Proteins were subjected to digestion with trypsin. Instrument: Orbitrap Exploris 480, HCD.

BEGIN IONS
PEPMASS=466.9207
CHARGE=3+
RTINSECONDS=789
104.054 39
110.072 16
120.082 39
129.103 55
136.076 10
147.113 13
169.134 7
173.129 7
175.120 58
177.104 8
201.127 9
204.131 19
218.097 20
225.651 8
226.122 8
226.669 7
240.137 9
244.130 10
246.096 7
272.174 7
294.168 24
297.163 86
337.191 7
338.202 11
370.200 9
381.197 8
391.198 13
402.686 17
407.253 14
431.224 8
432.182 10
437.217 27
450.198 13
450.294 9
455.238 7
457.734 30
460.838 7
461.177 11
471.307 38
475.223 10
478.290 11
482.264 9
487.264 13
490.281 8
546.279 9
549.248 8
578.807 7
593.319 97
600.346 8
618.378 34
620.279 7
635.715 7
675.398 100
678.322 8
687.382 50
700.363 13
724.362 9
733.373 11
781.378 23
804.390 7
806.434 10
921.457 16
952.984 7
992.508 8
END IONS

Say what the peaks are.
y1 +K 147.11; y4 +ARP 471.31; y5 +F 618.38; y6 +G 675.40; y6 2+ 338.20; y7 +M 806.43; y8 +D 921.46; y9 +A 992.51; b2 +RH 294.17; b3 +L 407.25; b3 2+ 204.13; b4 +A 478.29; b5 +D 593.32; b5 2+ 297.16; b6 +M 724.36; b7 +G 781.38; b7 2+ 391.20; y1-H2O 129.10; a4 450.29; int HLAD 437.22; immonium M 104.05; immonium H 110.07; immonium F 120.08

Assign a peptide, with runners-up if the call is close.
RHLADMGFARPK (0.99)

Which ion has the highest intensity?
It is y6 at m/z 675.398: the last 6 residues (GFARPK), charge 1+.

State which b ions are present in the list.
b2, b3, b4, b5, b6 and b7.

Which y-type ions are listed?
y1, y4, y5, y6, y7, y8 and y9.

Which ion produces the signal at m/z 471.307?
Peak m/z 471.307 -> y4: the last 4 residues (ARPK), charge 1+.